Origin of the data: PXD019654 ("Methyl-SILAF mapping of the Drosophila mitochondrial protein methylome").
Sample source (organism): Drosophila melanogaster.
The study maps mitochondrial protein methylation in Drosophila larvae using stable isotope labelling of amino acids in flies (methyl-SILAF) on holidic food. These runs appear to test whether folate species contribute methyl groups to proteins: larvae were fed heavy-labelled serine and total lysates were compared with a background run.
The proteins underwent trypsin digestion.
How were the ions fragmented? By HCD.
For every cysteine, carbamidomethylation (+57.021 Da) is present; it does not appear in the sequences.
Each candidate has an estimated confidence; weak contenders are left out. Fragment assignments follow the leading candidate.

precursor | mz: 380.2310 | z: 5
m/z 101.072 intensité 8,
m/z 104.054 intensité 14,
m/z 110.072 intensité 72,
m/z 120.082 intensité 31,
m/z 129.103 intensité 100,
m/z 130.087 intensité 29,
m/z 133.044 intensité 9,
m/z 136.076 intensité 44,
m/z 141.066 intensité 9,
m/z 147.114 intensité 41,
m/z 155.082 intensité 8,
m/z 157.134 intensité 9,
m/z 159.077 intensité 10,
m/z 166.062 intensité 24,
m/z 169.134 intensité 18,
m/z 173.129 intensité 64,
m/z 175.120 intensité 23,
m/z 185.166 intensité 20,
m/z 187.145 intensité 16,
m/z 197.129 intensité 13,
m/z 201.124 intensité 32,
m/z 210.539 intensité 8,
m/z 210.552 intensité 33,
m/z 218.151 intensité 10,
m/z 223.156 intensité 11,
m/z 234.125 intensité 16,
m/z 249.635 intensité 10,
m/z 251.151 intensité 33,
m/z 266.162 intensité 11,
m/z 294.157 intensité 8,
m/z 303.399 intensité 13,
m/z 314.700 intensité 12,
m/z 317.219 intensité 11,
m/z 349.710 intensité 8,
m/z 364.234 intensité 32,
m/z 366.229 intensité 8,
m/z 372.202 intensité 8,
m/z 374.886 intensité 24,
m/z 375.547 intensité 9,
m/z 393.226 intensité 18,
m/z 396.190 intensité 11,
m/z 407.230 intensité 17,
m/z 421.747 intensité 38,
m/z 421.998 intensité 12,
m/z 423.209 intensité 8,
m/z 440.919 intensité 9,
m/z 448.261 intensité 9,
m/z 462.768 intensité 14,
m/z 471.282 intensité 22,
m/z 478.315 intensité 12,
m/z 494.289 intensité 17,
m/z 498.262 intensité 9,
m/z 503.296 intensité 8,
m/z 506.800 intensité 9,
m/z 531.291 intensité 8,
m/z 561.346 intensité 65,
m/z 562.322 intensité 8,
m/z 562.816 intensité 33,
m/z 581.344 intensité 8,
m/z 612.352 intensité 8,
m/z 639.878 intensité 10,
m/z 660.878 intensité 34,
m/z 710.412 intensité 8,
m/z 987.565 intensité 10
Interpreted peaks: 147.114 [y1+], 407.230 [y3+], 987.565 [y8+], 494.289 [y8++], 562.816 [y9++], 375.547 [y9+++], 612.352 [y10++], 660.878 [y11++], 440.919 [y11+++], 710.412 [y12++], 562.322 [y14+++], 478.315 [b4+], 129.103 [y1-H2O+], 130.087 [y1-NH3+], 185.166 [a2+], 110.072 [H immonium], 136.076 [Y immonium]
Peptide matches:
#1 VIHKVPVHVERPVPYK: very high, 99%
Mods: none | Molecular formula: C90H145N25O20 | Error: +4.7 ppm | From protein: RH04334p (Vajk2, Q8SZM2) | Location: 186-201 | Organism: Drosophila melanogaster | Stretches of unproven order: V1-I2, H3-K4, V9-V13, P14-Y15